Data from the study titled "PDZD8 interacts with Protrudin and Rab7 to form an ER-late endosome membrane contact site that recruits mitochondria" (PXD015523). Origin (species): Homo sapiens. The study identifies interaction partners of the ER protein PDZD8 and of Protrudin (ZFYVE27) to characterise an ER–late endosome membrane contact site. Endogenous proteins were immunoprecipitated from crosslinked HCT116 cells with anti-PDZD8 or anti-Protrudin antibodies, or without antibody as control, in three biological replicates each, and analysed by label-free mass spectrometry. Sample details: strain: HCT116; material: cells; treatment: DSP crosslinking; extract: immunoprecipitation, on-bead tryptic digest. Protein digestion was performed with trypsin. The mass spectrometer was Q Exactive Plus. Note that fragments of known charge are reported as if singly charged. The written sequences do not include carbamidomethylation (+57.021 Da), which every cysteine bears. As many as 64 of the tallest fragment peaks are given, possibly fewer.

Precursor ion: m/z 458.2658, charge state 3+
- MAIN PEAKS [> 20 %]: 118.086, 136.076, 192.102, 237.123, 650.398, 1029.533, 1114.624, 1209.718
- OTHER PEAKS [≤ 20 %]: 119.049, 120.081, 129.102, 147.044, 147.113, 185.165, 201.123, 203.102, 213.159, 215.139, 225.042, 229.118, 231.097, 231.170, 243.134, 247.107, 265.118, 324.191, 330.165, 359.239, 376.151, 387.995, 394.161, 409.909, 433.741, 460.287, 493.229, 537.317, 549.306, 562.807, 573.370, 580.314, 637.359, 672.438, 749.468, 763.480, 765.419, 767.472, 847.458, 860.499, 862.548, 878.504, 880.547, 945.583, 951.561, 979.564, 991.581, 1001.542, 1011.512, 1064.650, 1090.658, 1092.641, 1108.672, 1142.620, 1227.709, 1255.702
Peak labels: 118.086 y1; 231.170 y2; 767.472 y7; 1108.672 y10; 1209.718 y11; 265.118 b2; 394.161 b3; 493.229 b4; 1029.533 b9; 1142.620 b10; 1255.702 b11; 213.159 y2-H2O; 749.468 y7-H2O; 862.548 y8-H2O; 1090.658 y10-H2O; 247.107 b2-H2O; 376.151 b3-H2O; 562.807 b10-H2O^2; 237.123 a2; 1001.542 a9; 1114.624 a10; 1227.709 a11; 201.123 EV-CO internal; 203.102 TE-CO internal; 229.118 EV internal; 231.097 TE internal; 330.165 TEV internal; 136.076 Y immonium
Likeliest peptide: YTEVLKTHGLLV
Confidence: 99%
Other possibilities: none found
Mods: none; Theoretical neutral mass: 1371.7762 Da; Matched intensity: 64%; Bond coverage: 8 of 11; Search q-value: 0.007; Protein match: Large ribosomal subunit protein uL13 (RPL13A, P40429); Precursor neutral mass: 1371.776 Da; Stretches of unproven order: K6-G9